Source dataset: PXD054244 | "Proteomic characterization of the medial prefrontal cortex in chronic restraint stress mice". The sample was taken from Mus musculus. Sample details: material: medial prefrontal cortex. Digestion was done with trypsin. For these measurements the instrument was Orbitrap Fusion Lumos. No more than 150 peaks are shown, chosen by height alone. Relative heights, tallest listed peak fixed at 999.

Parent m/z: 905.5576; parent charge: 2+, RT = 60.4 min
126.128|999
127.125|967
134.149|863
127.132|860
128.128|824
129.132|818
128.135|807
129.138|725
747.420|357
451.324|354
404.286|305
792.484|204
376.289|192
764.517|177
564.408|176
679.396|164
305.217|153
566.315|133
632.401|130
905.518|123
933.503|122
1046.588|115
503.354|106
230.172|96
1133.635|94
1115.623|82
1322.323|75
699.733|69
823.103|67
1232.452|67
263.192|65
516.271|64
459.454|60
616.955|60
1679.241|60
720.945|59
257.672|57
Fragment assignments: reporter ion = 126.128, reporter ion = 127.125, reporter ion = 134.149, reporter ion = 127.132, reporter ion = 128.128, reporter ion = 129.132, reporter ion = 128.135, reporter ion = 129.138, b4 = 747.420, y1 = 451.324, b1 = 404.286, a1 = 376.289, y4 = 764.517, y2 = 564.408, whole tag = 305.217, b3 = 632.401, b5 = 933.503, b6 = 1046.588, b2 = 503.354, b7 = 1133.635, b7-H2O = 1115.623
Peptide call: (tmtpro)-VVEDWLSLLK(tmtpro)
Confidence in the match: confident, 99%
Formula: C73[13C]14H142N14[15N]4O22
Monoisotopic mass: 1809.0897 Da
Precursor mass error: +6.0 ppm
Matched intensity: 87%
Backbone bonds with an ion: 9 of 9
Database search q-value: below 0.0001
Taxon: Mus musculus
Precursor neutral mass: 1809.101 Da